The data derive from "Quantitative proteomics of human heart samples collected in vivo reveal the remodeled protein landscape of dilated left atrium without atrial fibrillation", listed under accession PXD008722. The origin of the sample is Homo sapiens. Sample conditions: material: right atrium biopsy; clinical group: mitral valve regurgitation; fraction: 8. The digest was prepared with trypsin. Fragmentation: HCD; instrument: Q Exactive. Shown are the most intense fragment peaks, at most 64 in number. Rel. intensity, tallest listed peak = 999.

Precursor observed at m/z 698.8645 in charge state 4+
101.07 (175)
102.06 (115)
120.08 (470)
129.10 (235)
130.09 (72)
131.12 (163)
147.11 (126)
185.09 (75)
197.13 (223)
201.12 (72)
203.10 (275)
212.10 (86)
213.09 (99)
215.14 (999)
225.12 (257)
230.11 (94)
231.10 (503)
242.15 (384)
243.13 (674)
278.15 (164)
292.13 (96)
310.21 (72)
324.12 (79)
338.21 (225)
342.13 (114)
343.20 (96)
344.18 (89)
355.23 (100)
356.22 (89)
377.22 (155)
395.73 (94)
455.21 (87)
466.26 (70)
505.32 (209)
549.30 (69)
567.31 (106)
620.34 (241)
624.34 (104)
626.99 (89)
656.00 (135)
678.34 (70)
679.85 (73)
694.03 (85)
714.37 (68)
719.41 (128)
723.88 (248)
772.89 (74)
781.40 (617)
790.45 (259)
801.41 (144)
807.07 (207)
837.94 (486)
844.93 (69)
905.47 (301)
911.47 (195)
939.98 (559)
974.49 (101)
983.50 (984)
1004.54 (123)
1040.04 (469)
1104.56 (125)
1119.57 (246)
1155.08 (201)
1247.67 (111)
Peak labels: 147.11 (y1 +K) | 278.15 (y2 +M) | 377.22 (y3 +V) | 505.32 (y4 +K) | 620.34 (y5 +D) | 719.41 (y6 +V) | 790.45 (y7 +A) | 395.73 (y7^2+) | 905.47 (y8 +D) | 1004.54 (y9 +V) | 1119.57 (y10 +D) | 1247.67 (y11 +K) | 624.34 (y11^2+) | 723.88 (y13^2+ +AQ) | 781.40 (y14^2+ +D) | 837.94 (y15^2+ +L) | 911.47 (y16^2+ +F) | 939.98 (y17^2+ +G) | 626.99 (y17^3+) | 983.50 (y18^2+ +S) | 656.00 (y18^3+) | 1040.04 (y19^2+ +L) | 1104.56 (y20^2+ +E) | 1155.08 (y21^2+ +T) | 243.13 (b2 +EL) | 356.22 (b3 +L) | 714.37 (b6 +QTE) | 129.10 (y1-H2O) | 130.09 (y1-NH3) | 679.85 (y12-NH3^2+) | 974.49 (y18-H2O^2+) | 225.12 (b2-H2O) | 338.21 (b3-H2O) | 466.26 (b4-H2O) | 567.31 (b5-H2O) | 102.06 (a1) | 215.14 (a2) | 201.12 (int(LS)) | 203.10 (int(TE-CO)) | 212.10 (int(QT-H2O)) | 213.09 (int(TE-H2O)) | 230.11 (int(QT)) | 231.10 (int(TE)) | 242.15 (int(LQ)) | 292.13 (int(SGF)) | 343.20 (int(LQT)) | 344.18 (int(TEL)) | 355.23 (int(LLQ)) | 101.07 (imm(Q)) | 120.08 (imm(F))
Ranked matches:
#1 ELLQTELSGFLDAQKDVDAVDKVMK - secure
Molecular formula: C122H202N30O42S
Monoisotopic mass: 2791.4314 Da
Explained intensity: 89%
Protein match: Protein S100-A1 (S100A1, P23297)
Residues: 36-60
Protein's organism: Homo sapiens
Neutral mass: 2791.429 Da